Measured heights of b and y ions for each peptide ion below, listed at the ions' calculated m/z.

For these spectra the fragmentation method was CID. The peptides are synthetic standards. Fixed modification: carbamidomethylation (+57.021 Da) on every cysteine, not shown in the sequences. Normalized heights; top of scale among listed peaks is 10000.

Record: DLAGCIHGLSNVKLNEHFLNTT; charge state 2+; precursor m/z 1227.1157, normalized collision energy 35
	517.208 [300] [b5+]
	595.309 [500] [y5+]
	630.292 [400] [b6+]
	715.375 [400] [y12++]
	732.367 [2000] [y6+]
	739.893 [1200] [b14++]
	767.350 [3799] [b7+]
	796.914 [400] [b15++]
	815.433 [100] [y14++]
	824.372 [1899] [b8+]
	843.944 [500] [y15++]
	861.410 [700] [y7+]
	912.474 [1500] [y16++]
	929.965 [2300] [b17++]
	937.456 [4500] [b9+]
	969.016 [500] [y17++]
	975.453 [1700] [y8+]
	1003.499 [8198] [b18++]
	1024.488 [1500] [b10+]
	1049.031 [600] [y18++]
	1060.041 [10000] [b19++]
	1077.542 [3301] [y19++]
	1088.537 [2300] [y9+]
	1113.060 [2700] [y20++]
	1117.063 [8701] [b20++]
	1138.531 [2500] [b11+]
	1167.587 [7002] [b21++]
	1169.602 [9600] [y21++]
	1216.632 [1600] [y10+]
	1237.599 [3701] [b12+]
	1315.700 [1000] [y11+]
	1365.694 [2200] [b13+]
	1429.743 [1100] [y12+]
	1478.778 [1000] [b14+]
	1516.775 [3201] [y13+]
	1592.821 [1801] [b15+]
	1629.859 [900] [y14+]
	1686.881 [5000] [y15+]
	1721.864 [2500] [b16+]
	1823.940 [2000] [y16+]
	1858.923 [1300] [b17+]
	1937.024 [200] [y17+]

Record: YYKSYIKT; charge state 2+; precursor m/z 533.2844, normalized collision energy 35
	248.160 [500] [y2+]
	327.134 [600] [b2+]
	361.245 [500] [y3+]
	370.221 [400] [y6++]
	409.708 [400] [b6++]
	451.753 [700] [y7++]
	473.755 [5498] [b7++]
	524.308 [10000] [y4+]
	542.261 [100] [b4+]
	611.340 [900] [y5+]
	705.324 [200] [b5+]
	739.435 [2000] [y6+]
	818.408 [3301] [b6+]
	902.498 [200] [y7+]
	946.503 [600] [b7+]

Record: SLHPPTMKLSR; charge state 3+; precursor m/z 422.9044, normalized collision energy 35
	201.123 [380] [b2+]
	252.169 [127] [y4++]
	262.151 [253] [y2+]
	338.182 [2531] [b3+]
	375.235 [759] [y3+]
	416.739 [4051] [y7++]
	465.265 [10000] [y8++]
	503.330 [506] [y4+]
	533.795 [4178] [y9++]
	633.336 [759] [b6+]
	634.370 [506] [y5+]
	764.376 [253] [b7+]